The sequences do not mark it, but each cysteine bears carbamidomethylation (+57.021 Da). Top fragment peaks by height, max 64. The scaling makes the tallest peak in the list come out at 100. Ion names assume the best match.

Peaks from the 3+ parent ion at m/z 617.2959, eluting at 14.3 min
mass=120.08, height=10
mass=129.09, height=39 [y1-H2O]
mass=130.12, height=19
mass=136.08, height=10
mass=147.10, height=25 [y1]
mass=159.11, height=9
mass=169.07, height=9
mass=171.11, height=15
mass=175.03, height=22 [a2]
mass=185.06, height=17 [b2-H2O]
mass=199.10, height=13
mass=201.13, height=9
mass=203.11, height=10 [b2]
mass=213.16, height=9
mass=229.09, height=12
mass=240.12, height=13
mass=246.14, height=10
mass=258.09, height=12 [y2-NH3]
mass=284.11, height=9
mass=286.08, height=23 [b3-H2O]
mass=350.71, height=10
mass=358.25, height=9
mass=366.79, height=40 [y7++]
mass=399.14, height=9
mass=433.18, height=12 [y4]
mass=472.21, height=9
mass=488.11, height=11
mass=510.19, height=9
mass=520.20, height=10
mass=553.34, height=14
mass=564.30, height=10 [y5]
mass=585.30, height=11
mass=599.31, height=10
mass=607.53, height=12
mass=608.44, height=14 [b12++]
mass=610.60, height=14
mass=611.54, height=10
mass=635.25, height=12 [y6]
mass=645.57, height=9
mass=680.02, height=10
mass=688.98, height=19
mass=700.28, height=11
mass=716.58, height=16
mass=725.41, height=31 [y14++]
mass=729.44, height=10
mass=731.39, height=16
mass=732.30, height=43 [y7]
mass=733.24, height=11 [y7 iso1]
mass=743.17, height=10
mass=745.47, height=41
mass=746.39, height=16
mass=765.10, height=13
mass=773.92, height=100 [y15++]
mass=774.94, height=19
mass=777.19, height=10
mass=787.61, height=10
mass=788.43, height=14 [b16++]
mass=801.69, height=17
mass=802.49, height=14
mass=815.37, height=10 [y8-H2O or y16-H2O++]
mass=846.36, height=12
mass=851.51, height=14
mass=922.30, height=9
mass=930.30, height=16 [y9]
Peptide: DSTPPGHVEPTPAMSAQK, 99%
Mods: none | Molecular formula: C78H124N22O28S | Calculated monoisotopic mass: 1848.8676 Da | Intensity explained: 45% | Backbone bonds with an ion: 10 of 17 | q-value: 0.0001 | From protein: Protein split ends (spen, Q8SX83) | Organism: Drosophila melanogaster | Measured neutral mass: 1848.866 Da | Residues the ladder does not order: D1-S2, P5-E9, P10-T11, S15-A16

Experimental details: Species in the dataset: Drosophila melanogaster and Homo sapiens. Digested with trypsin. The mass spectrometer was Orbitrap Fusion. Low-resolution MS/MS; allow 0.5 m/z on fragment masses.